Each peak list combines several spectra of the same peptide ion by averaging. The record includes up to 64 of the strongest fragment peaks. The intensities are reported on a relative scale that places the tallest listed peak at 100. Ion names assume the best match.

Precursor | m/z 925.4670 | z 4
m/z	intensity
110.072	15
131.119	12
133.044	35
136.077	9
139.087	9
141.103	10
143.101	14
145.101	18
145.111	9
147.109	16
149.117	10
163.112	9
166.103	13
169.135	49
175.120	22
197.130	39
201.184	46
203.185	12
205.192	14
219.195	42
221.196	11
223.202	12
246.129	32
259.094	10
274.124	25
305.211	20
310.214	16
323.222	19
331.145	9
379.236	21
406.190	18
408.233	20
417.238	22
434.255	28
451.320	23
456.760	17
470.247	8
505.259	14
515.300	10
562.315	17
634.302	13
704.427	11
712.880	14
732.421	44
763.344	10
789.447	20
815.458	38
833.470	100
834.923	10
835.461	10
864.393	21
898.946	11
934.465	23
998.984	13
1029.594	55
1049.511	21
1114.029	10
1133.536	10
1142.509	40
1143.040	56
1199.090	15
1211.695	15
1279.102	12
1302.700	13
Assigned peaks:
133.044 C(cam) immonium
169.135 PV-CO internal
175.120 y_1
197.130 PV internal
246.129 LC[Carbamidomethyl]-CO internal
259.094 EE internal
274.124 LC[Carbamidomethyl] internal
305.211 cleaved tag
310.214 PVL internal
331.145 C[Carbamidomethyl]IG internal
406.190 y_3
434.255 b_1
470.247 PVLC[Carbamidomethyl] internal
505.259 y_4
562.315 b_2
634.302 y_5
704.427 a_4
712.880 y_10^2
732.421 b_4
763.344 y_6
815.458 b_5-H2O
833.470 b_5
864.393 y_7
898.946 y_13^2
934.465 y_14^2
998.984 y_15^2
1029.594 b_7
1049.511 y_16^2
1114.029 y_17^2
1133.536 y_18-H2O^2
1199.090 y_19^2
1279.102 y_20^2
1302.700 b_9
Top hit: [iTRAQ8plex]-EQGLTPVLC[Carbamidomethyl]IGETEAENEAGK[iTRAQ8plex]TEEVC[Carbamidomethyl]AR
Confidence: confident, 99%
PTMs: an iTRAQ 8-plex tag on the N-terminus, carbamidomethylation on C9, an iTRAQ 8-plex tag on K21 and carbamidomethylation on C26; Molecular formula: C140[13C]14H256N42[15N]2O56S2; Calculated mass: 3697.8389 Da; Share of listed intensity explained: 58%; Bonds covered: 19 of 27; Residues the ladder does not order: G3-L4, P6-V7, I10-G11, E16-E18, A19-K21, C26-A27

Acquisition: The sample is from Escherichia coli. Fragmentation: HCD.